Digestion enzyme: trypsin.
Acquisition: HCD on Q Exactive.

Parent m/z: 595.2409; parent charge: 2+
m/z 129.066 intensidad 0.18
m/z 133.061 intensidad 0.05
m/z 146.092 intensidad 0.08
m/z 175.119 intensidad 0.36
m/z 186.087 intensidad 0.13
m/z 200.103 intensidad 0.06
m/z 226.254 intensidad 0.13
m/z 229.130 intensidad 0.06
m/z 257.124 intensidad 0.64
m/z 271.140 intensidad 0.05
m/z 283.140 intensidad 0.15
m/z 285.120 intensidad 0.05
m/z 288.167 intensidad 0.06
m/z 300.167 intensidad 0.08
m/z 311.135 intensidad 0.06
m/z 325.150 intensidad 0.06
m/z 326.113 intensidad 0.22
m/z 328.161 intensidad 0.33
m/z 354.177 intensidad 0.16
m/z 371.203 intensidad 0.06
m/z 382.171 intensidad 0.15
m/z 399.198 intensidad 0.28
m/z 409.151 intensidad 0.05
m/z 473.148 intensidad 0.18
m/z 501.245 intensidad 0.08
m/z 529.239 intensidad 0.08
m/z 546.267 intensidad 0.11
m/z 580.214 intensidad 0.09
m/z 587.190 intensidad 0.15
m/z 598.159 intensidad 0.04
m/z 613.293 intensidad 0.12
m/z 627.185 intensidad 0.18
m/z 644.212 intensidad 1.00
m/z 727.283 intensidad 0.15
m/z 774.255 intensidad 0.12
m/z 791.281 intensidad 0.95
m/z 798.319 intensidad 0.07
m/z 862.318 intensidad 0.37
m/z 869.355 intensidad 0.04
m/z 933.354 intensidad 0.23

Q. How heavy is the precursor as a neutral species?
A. It is 1188.467 Da, since (m/z − 1.00728) × 2 gives that value.

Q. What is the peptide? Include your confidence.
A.
- AGQAAFGNM[+15.9949]C[+47.9847]R (prob. 0.90)

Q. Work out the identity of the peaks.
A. 129.066 is b2 | 175.119 is y1 | 186.087 is internal GQ | 200.103 is internal QA | 229.130 is a3 | 257.124 is b3 | 271.140 is internal QAA | 300.167 is a4 | 311.135 is b4-NH3 | 326.113 is y2 | 328.161 is b4 | 371.203 is a5 | 382.171 is b5-NH3 | 399.198 is b5 | 409.151 is y3-CH4SO | 473.148 is y3 | 529.239 is b6-NH3 | 546.267 is b6 | 580.214 is y5-CH4SO | 587.190 is y4 | 627.185 is y5-NH3 | 644.212 is y5 | 727.283 is y6-CH4SO | 774.255 is y6-NH3 | 791.281 is y6 | 798.319 is y7-CH4SO | 862.318 is y7 | 869.355 is y8-CH4SO | 933.354 is y8

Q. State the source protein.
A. Large ribosomal subunit protein uL4y (RPL4D, P49691), residues 93 to 103 (not unique: other genes encoding it, 6).

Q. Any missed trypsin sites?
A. Count: 0.